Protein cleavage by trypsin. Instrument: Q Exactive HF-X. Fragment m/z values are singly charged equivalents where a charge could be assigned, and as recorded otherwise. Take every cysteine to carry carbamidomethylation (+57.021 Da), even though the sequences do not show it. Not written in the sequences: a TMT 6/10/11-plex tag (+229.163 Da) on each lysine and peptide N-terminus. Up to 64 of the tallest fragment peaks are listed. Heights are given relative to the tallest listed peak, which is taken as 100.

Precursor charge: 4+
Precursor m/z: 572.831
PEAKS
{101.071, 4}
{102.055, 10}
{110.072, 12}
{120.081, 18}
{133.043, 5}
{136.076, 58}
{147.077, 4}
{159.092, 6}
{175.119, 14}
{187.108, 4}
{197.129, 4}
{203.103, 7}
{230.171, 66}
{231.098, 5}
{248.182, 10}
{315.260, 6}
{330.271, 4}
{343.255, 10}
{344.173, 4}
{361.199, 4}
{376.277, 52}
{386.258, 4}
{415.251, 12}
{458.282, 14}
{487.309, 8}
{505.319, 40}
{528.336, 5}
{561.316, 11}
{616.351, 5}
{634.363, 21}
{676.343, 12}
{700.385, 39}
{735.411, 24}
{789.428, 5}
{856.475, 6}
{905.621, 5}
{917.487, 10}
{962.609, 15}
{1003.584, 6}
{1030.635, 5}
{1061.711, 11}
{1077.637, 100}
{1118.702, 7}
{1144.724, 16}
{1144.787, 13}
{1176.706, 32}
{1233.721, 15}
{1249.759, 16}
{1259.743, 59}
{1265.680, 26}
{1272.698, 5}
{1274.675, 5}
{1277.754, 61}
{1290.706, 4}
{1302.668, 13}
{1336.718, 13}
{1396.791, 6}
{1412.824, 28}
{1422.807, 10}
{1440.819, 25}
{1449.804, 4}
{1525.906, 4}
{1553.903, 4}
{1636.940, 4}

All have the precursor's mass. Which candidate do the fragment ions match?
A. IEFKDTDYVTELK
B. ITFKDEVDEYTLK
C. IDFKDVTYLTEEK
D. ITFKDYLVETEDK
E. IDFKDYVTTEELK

C.

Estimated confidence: confident, 99%
Peak labels:
376.277 y1
505.319 y2
634.363 y3
735.411 y4
343.255 b1
458.282 b2
962.609 b4
1077.637 b5
1176.706 b6
1277.754 b7
1440.819 b8
1553.903 b9
487.309 y2-H2O
616.351 y3-H2O
1259.743 b7-H2O
1422.807 b8-H2O
1636.940 b10-H2O
315.260 a1
1249.759 a7
1412.824 a8
1525.906 a9
203.103 internal-TE-CO
231.098 internal-TE
102.055 imm(E)
120.081 imm(F)
136.076 imm(Y)
230.171 tag ion